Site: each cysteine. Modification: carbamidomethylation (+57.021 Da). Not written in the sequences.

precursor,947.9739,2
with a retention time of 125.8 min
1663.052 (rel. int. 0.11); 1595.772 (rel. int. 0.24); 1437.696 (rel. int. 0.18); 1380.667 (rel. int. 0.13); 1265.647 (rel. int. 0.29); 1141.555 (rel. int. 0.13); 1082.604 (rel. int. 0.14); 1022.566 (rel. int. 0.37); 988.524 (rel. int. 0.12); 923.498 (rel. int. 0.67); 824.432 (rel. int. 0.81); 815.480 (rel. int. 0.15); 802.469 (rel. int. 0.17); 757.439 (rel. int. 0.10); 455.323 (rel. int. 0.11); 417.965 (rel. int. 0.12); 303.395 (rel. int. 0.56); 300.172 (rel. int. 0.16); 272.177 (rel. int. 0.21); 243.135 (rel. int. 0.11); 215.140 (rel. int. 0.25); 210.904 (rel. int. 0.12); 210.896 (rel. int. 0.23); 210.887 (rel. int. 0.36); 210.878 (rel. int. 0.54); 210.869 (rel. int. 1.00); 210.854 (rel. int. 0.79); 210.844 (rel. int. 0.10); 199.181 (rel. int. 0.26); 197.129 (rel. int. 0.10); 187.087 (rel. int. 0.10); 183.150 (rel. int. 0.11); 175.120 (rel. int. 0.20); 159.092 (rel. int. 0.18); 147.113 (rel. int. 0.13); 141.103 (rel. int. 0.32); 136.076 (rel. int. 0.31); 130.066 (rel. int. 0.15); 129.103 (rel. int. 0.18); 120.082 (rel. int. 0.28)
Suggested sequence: LWGTGDNEVVGSLSGFTR
Posterior probability: 90%
Could also be: none found
Intensity explained: 34%; Bonds covered: 7 of 17; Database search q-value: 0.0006; Cleavage: one end was not made by the enzyme
Ion assignments: 824.432 y_8 | 923.498 y_9 | 1022.566 y_10 | 1265.647 y_12 | 120.082 imm. F | 1595.772 y_16 | 272.177 a_2 | 175.120 y_1 | 159.092 imm. W | 1437.696 y_14 | 300.172 b_2

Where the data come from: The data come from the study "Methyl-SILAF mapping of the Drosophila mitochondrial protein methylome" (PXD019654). The specimen is from Drosophila melanogaster. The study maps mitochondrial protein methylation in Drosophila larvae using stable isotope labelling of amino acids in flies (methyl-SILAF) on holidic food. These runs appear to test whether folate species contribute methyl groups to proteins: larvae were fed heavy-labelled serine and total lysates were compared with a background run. The proteins had been digested by trypsin. The peptide ions were fragmented by HCD.